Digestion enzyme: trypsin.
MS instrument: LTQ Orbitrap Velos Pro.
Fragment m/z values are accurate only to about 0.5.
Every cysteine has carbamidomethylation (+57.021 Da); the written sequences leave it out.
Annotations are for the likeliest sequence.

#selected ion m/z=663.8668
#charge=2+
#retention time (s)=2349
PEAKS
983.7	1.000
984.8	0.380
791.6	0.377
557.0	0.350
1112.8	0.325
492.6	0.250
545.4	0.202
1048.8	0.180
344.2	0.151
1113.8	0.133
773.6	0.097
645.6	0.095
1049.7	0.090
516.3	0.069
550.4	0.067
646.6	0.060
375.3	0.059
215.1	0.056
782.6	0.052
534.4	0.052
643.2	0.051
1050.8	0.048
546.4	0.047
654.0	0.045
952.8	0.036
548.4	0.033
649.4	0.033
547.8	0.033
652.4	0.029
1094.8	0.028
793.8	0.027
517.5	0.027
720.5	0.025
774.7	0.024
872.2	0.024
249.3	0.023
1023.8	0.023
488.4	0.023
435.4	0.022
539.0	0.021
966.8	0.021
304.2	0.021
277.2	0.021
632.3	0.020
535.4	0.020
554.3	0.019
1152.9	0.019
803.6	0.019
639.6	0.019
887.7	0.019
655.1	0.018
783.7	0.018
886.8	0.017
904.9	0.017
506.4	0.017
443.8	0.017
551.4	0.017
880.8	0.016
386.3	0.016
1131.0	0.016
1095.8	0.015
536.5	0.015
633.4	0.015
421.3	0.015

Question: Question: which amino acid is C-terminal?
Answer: It is arginine (R).

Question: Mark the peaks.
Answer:
* 304.2 = y2
* 344.2 = b3
* 375.3 = y3
* 488.4 = y4
* 492.6 = y9 2+
* 545.4 = y5
* 546.4 = y5 13C
* 557.0 = y10 2+
* 773.6 = y7
* 774.7 = y7 13C
* 782.6 = b7
* 783.7 = b7 13C
* 952.8 = b9
* 983.7 = y9
* 984.8 = y9 13C
* 1023.8 = b10
* 1094.8 = y10-H2O
* 1095.8 = y10-H2O 13C
* 1112.8 = y10
* 1113.8 = y10 13C

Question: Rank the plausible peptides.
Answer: TIEPILDGLAER - 0.99

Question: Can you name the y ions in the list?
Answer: y2, y3, y4, y5, y7, y9 and y10.

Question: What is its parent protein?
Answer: Acetate kinase (ackA, Q6MTX5, Mycoplasma mycoides), residues 22 to 33.